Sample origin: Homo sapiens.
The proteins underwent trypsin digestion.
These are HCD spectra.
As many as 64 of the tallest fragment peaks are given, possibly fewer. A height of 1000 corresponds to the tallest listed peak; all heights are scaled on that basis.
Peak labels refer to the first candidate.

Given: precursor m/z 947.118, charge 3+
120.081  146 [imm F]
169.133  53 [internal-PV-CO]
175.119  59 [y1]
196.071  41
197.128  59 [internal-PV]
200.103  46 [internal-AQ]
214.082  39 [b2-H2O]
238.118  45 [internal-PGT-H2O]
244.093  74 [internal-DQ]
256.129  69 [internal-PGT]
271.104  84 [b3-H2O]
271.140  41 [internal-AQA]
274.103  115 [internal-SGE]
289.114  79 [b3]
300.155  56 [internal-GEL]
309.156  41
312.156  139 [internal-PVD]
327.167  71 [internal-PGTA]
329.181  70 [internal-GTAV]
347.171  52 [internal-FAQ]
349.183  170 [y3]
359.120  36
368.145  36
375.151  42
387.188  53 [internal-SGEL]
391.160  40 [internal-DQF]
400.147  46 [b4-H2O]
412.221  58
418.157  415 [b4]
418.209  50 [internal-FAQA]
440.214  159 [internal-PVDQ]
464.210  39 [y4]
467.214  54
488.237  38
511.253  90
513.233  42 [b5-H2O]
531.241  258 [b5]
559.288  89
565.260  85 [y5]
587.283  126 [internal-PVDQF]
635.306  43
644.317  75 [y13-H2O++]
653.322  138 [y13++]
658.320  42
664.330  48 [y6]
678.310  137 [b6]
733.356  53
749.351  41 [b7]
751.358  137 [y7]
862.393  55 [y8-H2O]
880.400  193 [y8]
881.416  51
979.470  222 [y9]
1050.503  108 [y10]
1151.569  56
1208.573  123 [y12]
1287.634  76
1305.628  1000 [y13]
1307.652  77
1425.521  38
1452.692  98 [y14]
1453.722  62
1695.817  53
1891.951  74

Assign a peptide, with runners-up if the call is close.
(+43.01)-TSGELFAQAPVDQFPGTAVESVTDSSR
Confidence: confident, 99%
Also possible: none found

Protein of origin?
Adaptin ear-binding coat-associated protein 2 (NECAP2, Q9NVZ3), residues 63 to 89.

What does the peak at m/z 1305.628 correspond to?
At m/z 1305.628 the ion is y13, which denotes the last 13 residues (PGTAVESVTDSSR), charge 1+.

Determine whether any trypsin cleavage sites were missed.
No missed cleavages.